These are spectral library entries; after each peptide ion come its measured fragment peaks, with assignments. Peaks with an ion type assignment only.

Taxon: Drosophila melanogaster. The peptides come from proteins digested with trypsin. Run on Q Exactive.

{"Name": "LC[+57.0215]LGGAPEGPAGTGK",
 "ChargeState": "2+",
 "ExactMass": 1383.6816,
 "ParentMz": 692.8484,
 "ions": {"129.102": [46, "y1-H2O"],"133.044": [39, "imm(C(cam))"],"147.112": [48, "y1"],"204.134": [38, "y2"],"246.127": [198, "a2"],"274.121": [386, "b2"],"305.183": [26, "y3"],"331.144": [40, "internal C[+57.0215]LG"],"387.208": [28, "b3"],"388.161": [30, "internal C[+57.0215]LGG"],"407.206": [44, "y9^2+"],"530.298": [69, "y6"],"587.310": [135, "y7"],"716.354": [40, "y8"],"813.411": [1000, "y9"],"884.439": [57, "y10"],"941.467": [167, "y11"],"998.494": [425, "y12"],"1111.569": [391, "y13"]}}
Posterior probability: 99%

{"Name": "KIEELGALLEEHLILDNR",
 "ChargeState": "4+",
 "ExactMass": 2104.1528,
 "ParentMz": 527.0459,
 "ions": {"110.071": [321, "imm(H)"],"175.119": [105, "y1"],"215.139": [69, "internal IE-CO"],"242.150": [50, "internal LGA"],"243.133": [74, "internal IE"],"249.099": [41, "internal EH-H2O"],"267.108": [57, "internal EH"],"272.136": [84, "y2-NH3"],"289.163": [725, "y2"],"500.266": [112, "b4"],"505.272": [88, "y8^2+"],"509.234": [80, "internal LEEH"],"517.273": [210, "y4"],"560.788": [122, "y9-H2O^2+"],"630.356": [421, "y5"],"670.374": [201, "b6"],"682.874": [80, "y11^2+"],"741.418": [402, "b7"],"743.438": [705, "y6"],"880.499": [293, "y7"],"1138.582": [222, "y9"],"1251.663": [1000, "y10"]}}
Posterior probability: 99%

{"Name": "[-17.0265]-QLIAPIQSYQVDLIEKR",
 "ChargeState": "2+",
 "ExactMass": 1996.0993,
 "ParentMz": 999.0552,
 "ions": {"101.072": [12, "imm(Q)"],"136.076": [14, "imm(Y)"],"169.097": [21, "internal AP"],"175.119": [41, "y1"],"183.149": [145, "internal PI-CO"],"211.145": [31, "internal PI"],"303.213": [69, "y2"],"310.212": [39, "a3"],"338.207": [224, "b3"],"339.203": [86, "internal PIQ"],"409.245": [127, "b4"],"426.233": [15, "internal PIQS"],"432.257": [57, "y3"],"506.293": [15, "b5"],"545.340": [21, "y4"],"591.382": [11, "a6"],"619.380": [19, "b6"],"658.427": [91, "y5"],"681.357": [47, "y11-NH3^2+"],"773.445": [68, "y6"],"830.461": [138, "y14^2+"],"872.511": [54, "y7"],"990.552": [14, "precursor-NH3^2+"],"1163.630": [103, "y9"],"1250.671": [226, "y10"],"1361.710": [18, "y11-NH3"],"1378.732": [272, "y11"],"1571.835": [73, "y13-NH3"],"1588.871": [1000, "y13"]}}
Posterior probability: 99%

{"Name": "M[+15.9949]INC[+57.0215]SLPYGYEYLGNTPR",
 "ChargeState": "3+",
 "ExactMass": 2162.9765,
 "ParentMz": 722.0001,
 "ions": {"102.055": [44, "imm(E)"],"136.076": [1000, "imm(Y)"],"173.129": [188, "internal SL-CO"],"175.119": [89, "y1"],"193.098": [128, "internal YG-CO"],"201.123": [44, "internal SL"],"221.092": [65, "internal YG"],"233.130": [246, "a2"],"255.145": [90, "y2-NH3"],"261.126": [169, "b2"],"265.118": [43, "internal YE-CO"],"272.172": [142, "y2"],"275.080": [30, "internal NC[+57.0215]"],"293.113": [82, "internal YE"],"318.145": [166, "internal PYG"],"329.190": [33, "y6^2+"],"373.217": [33, "y3"],"375.172": [78, "b3"],"481.210": [71, "internal PYGY"],"487.263": [101, "y4"],"527.254": [45, "y5-NH3"],"535.196": [58, "b4"],"544.285": [974, "y5"],"610.250": [137, "internal PYGYE"],"622.230": [84, "b5"],"635.298": [48, "y16^3+"],"640.338": [29, "y6-NH3"],"657.369": [617, "y6"],"707.318": [32, "a6"],"717.304": [189, "b6-H2O"],"735.319": [216, "b6"],"803.413": [50, "y7-NH3"],"820.431": [681, "y7"],"949.477": [366, "y8"],"1052.457": [82, "b9"]}}
Posterior probability: 99%